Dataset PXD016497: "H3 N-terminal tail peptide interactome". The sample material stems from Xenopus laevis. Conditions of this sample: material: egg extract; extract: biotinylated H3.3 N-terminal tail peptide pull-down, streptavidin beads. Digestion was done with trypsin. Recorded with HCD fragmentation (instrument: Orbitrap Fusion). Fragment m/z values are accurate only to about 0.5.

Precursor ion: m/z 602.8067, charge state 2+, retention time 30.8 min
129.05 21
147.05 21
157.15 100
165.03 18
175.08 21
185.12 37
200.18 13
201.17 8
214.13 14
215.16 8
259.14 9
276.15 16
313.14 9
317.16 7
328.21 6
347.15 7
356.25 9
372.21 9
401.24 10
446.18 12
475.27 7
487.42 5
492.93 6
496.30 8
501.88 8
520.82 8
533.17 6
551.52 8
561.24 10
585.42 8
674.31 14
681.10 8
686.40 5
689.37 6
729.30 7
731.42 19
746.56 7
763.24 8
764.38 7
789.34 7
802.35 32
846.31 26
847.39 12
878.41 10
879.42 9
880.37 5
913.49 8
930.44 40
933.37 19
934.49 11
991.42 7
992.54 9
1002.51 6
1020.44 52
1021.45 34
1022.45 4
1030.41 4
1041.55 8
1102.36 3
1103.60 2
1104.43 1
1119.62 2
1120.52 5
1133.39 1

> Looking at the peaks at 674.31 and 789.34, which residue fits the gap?
With a residue mass of 115.03, aspartate (D) matches the gap of 115.03.

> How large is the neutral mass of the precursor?
Computed: 1203.599 Da. Method: (m/z − 1.00728) × 2.

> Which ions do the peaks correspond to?
y1 +K 147.05
y3 +AV 317.16
y4 +E 446.18
y5 +D 561.24
y6 +L 674.31
y7 +D 789.34
y8 +G 846.31
y9 +S 933.37
y10 +S 1020.44
b2 +AL 185.12
y1-H2O 129.05
y10-H2O 1002.51
y10-H2O 2+ 501.88
a2 157.15
a11 1030.41
y8 iso1 847.39
y9 iso1 934.49
y10 iso1 1021.45

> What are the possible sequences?
ALSSGDLDEAVK
Posterior probability: 0.99

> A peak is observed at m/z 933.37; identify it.
That's y9 at m/z 933.37, in other words the last 9 residues (SGDLDEAVK), charge 1+.

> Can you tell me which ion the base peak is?
It is a2 at m/z 157.15: the first 2 residues (AL), charge 1+, minus CO.

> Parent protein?
Stress-induced-phosphoprotein 1 (XELAEV_18024227mg, A0A974CXC8), residues 14 to 25.